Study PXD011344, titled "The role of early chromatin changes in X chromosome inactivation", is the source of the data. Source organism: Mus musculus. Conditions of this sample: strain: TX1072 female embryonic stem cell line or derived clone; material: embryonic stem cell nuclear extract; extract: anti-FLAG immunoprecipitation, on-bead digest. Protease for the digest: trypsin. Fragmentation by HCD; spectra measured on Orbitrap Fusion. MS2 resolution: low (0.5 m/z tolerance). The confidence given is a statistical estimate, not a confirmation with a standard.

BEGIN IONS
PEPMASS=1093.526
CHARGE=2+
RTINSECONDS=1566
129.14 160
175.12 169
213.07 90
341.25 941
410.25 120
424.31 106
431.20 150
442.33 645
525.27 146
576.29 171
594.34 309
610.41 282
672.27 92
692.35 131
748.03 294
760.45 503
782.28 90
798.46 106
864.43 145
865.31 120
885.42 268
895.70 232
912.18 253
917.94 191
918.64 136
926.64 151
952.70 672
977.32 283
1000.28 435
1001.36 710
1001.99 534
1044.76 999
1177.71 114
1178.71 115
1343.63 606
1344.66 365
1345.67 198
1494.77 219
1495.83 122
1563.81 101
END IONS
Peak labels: 442.33 = y(4)+ | 610.41 = y(6)+ +PA | 798.46 = y(8)+ +ST | 926.64 = y(9)+ +Q | 1494.77 = y(15)+ | 748.03 = y(15)++ | 895.70 = y(17)++ +KS[Phospho] | 1001.36 = y(19)++ +PD | 525.27 = b(5)+ | 692.35 = b(6)+ +S[Phospho] | 129.14 = y(1)-H2O+ | 424.31 = y(4)-H2O+ | 1563.81 = y(16)-H3PO4+ | 952.70 = y(19)-H3PO4++ | 594.34 = b(6)-H3PO4+ | 1044.76 = precursor-H3PO4++ | 1495.83 = y(15)+ isotope
Rank 1: ALPDKS[Phospho]PPSSAEQSTPAPPTK, 0.90
Calculated monoisotopic mass: 2185.0304 Da
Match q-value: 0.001
Protein's organism: Mus musculus
Neutral mass: 2185.037 Da